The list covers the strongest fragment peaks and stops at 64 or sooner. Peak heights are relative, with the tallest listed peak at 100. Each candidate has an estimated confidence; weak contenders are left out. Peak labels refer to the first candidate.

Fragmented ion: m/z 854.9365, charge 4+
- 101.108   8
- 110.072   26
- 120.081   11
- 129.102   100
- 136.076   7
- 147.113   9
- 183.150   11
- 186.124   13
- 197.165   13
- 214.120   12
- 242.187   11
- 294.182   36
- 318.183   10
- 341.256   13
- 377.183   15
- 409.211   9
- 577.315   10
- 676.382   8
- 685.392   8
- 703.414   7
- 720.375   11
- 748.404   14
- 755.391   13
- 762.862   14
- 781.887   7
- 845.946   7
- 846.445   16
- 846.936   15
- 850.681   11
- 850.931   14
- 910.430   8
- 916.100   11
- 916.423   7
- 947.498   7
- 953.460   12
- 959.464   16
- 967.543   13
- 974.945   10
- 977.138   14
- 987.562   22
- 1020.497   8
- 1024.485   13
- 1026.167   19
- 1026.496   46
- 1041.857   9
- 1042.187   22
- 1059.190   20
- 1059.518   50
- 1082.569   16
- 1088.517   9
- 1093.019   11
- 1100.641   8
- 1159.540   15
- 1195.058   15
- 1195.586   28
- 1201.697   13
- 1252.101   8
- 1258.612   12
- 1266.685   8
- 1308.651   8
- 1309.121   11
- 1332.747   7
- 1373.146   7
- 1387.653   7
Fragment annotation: y1 +K (147.113), y2 +F (294.182), y3 +D (409.211), y8 (959.464), y9 +E (1088.517), y10 +A (1159.540), y11 +V (1258.612), y12 +E (1387.653), y13++ +H (762.862), y16++ +ASH (910.430), y17++ +E (974.945), y18++ +V (1024.485), y19++ +H (1093.019), y21++ +GF (1195.058), y24++ +ENL (1373.146), y25+++ +L (953.460), y26+++ +A (977.138), y27+++ +F (1026.167), y28+++ +V (1059.190), b2 +KI (242.187), b3 +V (341.256), b12++ (685.392), b19+++ (720.375), b28+++ (1041.857), y1-H2O (129.102), b12-H2O++ (676.382), a1 (101.108), p-NH3++++ (850.681), int VFA (318.183), imm. H (110.072), imm. F (120.081), p-NH3++++ iso1 (850.931), y27+++ iso1 (1026.496), b28+++ iso1 (1042.187), y28+++ iso1 (1059.518)
Best match: KIVFALENLGFHVEASHHEVAEGQHEVDFK
Conf.: 0.99
Lower-ranked matches: none in contention
Mods: none | Molecular formula: C155H230N42O46 | Theoretical neutral mass: 3415.6949 Da | Error: +6.4 ppm | Explained intensity: 65% | Bonds covered: 19 of 29 | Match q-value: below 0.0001 | From protein: Glutamine synthetase (glnA, O59648) | Protein positions: 174-203 | Protein's organism: Methanococcus maripaludis | Precursor neutral mass: 3415.717 Da | Order not fixed by the main ion series: K1-I2, E7-L9, G10-F11, A15-H17, G23-V27

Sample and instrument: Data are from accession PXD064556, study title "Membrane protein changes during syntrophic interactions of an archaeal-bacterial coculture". Organisms in this study: Nitratidesulfovibrio vulgaris str. Hildenborough and Methanococcus maripaludis S2. Protein digestion was performed with trypsin. Tandem mass spectra were obtained on Orbitrap Exploris 480 by means of HCD fragmentation.